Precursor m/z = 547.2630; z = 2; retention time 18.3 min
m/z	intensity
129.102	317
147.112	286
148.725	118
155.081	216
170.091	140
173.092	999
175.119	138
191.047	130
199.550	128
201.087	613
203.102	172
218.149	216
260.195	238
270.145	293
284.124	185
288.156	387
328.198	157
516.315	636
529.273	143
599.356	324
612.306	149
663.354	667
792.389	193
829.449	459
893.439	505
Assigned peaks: 147.112 = y_1, 218.149 = y_2, 516.315 = y_5, 663.354 = y_6, 792.389 = y_7, 893.439 = y_8, 201.087 = b_2, 129.102 = y_1-H2O, 328.198 = y_3-H2O, 284.124 = b_3-H2O, 173.092 = a_2
Matches:
- AETEM(ox)GLQAK: 99%
Modified residues: oxidation on M5
Precursor error: -0.6 ppm
Share of listed intensity explained: 61%
Bonds covered: 6 of 9
Observed mass: 1092.511 Da

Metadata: Proteins were proteolysed with trypsin. Measured on Q Exactive HF (HCD).